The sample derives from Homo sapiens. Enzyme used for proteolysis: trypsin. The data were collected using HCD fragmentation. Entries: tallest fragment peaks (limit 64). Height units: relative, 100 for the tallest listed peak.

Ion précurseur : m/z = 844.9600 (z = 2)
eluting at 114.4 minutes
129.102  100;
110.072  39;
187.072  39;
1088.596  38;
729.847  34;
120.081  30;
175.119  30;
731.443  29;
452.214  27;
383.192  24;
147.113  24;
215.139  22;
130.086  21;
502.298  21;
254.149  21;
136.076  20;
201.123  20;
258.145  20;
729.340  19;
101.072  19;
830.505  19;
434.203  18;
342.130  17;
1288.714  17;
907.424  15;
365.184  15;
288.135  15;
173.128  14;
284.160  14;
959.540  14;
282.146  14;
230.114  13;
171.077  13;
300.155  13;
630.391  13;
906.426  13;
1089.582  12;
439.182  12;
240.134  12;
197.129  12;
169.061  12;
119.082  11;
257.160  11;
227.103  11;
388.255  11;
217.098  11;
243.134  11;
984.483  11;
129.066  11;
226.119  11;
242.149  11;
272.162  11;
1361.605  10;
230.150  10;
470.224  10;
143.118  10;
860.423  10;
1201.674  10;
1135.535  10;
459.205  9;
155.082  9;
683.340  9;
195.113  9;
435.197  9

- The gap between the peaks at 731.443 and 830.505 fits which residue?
  With a residue mass of 99.068, valine (V) matches the gap of 99.062.

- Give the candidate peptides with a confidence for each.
  EGLTSIEEVTKNLQK
Match probability: 0.99
Also possible: n/a

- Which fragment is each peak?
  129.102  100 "y1-H2O";
110.072  39 "?";
187.072  39 "b2";
1088.596  38 "y9";
729.847  34 "?";
120.081  30 "?";
175.119  30 "?";
731.443  29 "y6";
452.214  27 "?";
383.192  24 "b4-H2O";
147.113  24 "y1";
215.139  22 "?";
130.086  21 "y1-NH3";
502.298  21 "y4";
254.149  21 "?";
136.076  20 "?";
201.123  20 "?";
258.145  20 "y2-NH3";
729.340  19 "?";
101.072  19 "Q immonium";
830.505  19 "y7";
434.203  18 "?";
342.130  17 "?";
1288.714  17 "y11";
907.424  15 "?";
365.184  15 "?";
288.135  15 "?";
173.128  14 "?";
284.160  14 "?";
959.540  14 "y8";
282.146  14 "b3-H2O";
230.114  13 "?";
171.077  13 "?";
300.155  13 "b3";
630.391  13 "y5";
906.426  13 "?";
1089.582  12 "?";
439.182  12 "?";
240.134  12 "?";
197.129  12 "?";
169.061  12 "b2-H2O";
119.082  11 "?";
257.160  11 "y2-H2O";
227.103  11 "?";
388.255  11 "y3";
217.098  11 "?";
243.134  11 "?";
984.483  11 "?";
129.066  11 "?";
226.119  11 "?";
242.149  11 "?";
272.162  11 "a3";
1361.605  10 "?";
230.150  10 "?";
470.224  10 "b5-H2O";
143.118  10 "?";
860.423  10 "?";
1201.674  10 "y10";
1135.535  10 "?";
459.205  9 "int(SIEE)";
155.082  9 "?";
683.340  9 "?";
195.113  9 "?";
435.197  9 "?"

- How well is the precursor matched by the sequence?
  That is an error of +3.7 ppm, since the calculated m/z is 844.9569.

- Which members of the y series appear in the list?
  y1, y3, y4, y5, y6, y7, y8, y9, y10 and y11.

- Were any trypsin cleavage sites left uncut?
  Missed after K11; count 1.